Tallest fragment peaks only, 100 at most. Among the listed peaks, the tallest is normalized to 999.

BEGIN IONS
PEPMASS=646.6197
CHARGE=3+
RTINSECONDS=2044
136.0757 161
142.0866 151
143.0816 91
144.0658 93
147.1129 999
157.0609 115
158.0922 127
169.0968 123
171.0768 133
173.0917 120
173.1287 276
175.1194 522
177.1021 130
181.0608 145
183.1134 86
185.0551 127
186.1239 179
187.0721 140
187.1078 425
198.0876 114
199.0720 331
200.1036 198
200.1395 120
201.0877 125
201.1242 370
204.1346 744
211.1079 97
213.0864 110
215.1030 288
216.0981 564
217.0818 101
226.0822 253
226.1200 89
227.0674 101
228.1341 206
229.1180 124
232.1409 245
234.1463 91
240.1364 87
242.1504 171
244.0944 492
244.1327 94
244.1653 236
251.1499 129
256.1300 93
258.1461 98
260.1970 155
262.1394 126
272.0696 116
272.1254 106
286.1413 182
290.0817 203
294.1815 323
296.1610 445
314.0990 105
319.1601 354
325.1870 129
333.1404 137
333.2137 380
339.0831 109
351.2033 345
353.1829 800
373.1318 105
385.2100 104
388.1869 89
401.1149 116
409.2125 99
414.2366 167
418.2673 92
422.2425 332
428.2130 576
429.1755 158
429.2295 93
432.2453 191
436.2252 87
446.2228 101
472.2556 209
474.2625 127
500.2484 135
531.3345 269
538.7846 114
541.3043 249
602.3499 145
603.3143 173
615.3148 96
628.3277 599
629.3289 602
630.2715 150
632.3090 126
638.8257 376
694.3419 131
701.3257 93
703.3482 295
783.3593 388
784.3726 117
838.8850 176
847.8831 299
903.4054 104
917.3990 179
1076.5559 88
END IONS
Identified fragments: 147.1129 is y1 +K, 333.2137 is y2 +K[Carboxymethyl], 474.2625 is y7++, 1076.5559 is y8 +E, 538.7846 is y8++, 603.3143 is y9++ +E, 638.8257 is y10++ +A, 703.3482 is y11++ +E, 783.3593 is y12++ +C[Carbamidomethyl], 847.8831 is y13++ +E, 244.0944 is b2 +NE, 373.1318 is b3 +E, 694.3419 is y11-H2O++, 838.8850 is y13-H2O++, 903.4054 is y14-H2O++, 226.0822 is b2-H2O, 227.0674 is b2-NH3, 216.0981 is a2
Call: NEEC[Carbamidomethyl]EAEEERLSEK[Carboxymethyl]K - favoured; NEEC[Carbamidomethyl]EAEEERLSEKK[Carboxymethyl] - outside chance

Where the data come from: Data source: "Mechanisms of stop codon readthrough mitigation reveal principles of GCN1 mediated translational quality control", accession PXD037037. The study's record names Caenorhabditis elegans and Homo sapiens. Proteolysis was carried out with trypsin. Mass spectrometer Q Exactive HF, fragmentation HCD.